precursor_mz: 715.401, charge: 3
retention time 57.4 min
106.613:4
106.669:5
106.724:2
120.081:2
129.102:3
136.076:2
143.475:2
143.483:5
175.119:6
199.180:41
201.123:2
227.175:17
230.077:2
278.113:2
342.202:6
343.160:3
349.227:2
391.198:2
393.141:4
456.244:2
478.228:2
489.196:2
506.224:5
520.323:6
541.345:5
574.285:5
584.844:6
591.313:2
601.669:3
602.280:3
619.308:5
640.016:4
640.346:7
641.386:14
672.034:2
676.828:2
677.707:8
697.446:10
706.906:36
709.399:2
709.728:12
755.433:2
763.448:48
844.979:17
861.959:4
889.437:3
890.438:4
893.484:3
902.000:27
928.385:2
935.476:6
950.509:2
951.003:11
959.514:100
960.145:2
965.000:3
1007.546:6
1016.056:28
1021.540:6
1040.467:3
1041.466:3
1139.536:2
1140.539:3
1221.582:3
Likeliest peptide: ILDNYLMLEVKDRPVIGR (confidence 99%)
PTMs: none | Explained intensity: 85% | Bonds covered: 12 of 17 | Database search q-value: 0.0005 | From protein: Condensin complex subunit dpy-26 (dpy-26, G5EGE9) | Protein positions: 341-358 | Stretches of unproven order: V10-D12, P14-G17
Peak assignments: 136.076 [imm Y], 175.119 [y(1)], 199.180 [a(2)], 227.175 [b(2)], 230.077 [internal DN], 278.113 [internal NY], 342.202 [b(3)], 343.160 [internal LDN], 349.227 [y(6)++], 391.198 [internal NYL], 393.141 [internal DNY], 456.244 [b(4)], 506.224 [internal LDNY], 520.323 [y(9)++], 541.345 [y(5)], 584.844 [y(10)++], 591.313 [a(5)], 601.669 [y(15)+++], 602.280 [b(5)-NH3], 619.308 [b(5)], 640.016 [y(16)+++], 640.346 [y(16)+++ isotope], 641.386 [y(11)++], 677.707 [y(17)+++], 697.446 [y(6)], 706.906 [y(12)++], 709.399 [prec-H2O+++], 709.728 [prec-NH3+++], 763.448 [y(13)++], 844.979 [y(14)++], 893.484 [y(15)-NH3++], 902.000 [y(15)++], 950.509 [y(16)-H2O++], 951.003 [y(16)-NH3++], 959.514 [y(16)++], 1007.546 [y(17)-NH3++], 1016.056 [y(17)++]

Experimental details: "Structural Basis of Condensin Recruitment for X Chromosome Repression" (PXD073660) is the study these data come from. Source organism: Caenorhabditis elegans. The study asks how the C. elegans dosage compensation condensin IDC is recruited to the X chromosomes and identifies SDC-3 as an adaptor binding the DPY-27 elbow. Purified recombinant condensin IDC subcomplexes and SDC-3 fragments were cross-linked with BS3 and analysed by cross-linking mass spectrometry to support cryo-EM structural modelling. Recorded for this sample: treatment: BS3 cross-linking; dose: 0.5 mM BS3; extract: in-gel trypsin digest of cross-linked bands. The digestion used trypsin. MS used: Orbitrap Ascend.